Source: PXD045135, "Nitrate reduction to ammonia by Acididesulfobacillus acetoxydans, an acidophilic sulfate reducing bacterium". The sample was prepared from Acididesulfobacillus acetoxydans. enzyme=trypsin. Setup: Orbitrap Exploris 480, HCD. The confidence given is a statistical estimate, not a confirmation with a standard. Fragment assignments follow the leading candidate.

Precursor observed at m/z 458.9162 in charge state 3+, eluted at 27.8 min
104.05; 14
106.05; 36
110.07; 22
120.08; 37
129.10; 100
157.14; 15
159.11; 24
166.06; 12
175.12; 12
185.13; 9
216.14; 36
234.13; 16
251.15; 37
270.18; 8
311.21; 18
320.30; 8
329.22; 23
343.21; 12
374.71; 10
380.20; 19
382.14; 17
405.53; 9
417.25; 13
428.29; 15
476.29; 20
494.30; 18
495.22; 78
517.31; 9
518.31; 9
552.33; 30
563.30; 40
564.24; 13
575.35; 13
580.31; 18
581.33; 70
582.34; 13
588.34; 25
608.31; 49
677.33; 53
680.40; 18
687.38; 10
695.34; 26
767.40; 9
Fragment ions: 106.05 (y1 +S), 494.30 (y4 +KLF), 581.33 (y5 +S), 680.40 (y6 +V), 251.15 (b2 +IH), 380.20 (b3 +E), 495.22 (b4 +D), 608.31 (b5 +L), 695.34 (b6 +S), 476.29 (y4-18), 677.33 (b6-18), 216.14 (int. SK), 329.22 (int. SKL), 382.14 (int. HED), 428.29 (int. VSKL), 110.07 (imm H), 120.08 (imm F)
Top hit: IHEDLSVSKLFS - 99%
Modifications: none; Elemental formula: C62H99N15O20; Bonds covered: 8 of 11; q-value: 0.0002; Organism: Acididesulfobacillus acetoxydans; Order taken from the database: I1-H2, K9-F11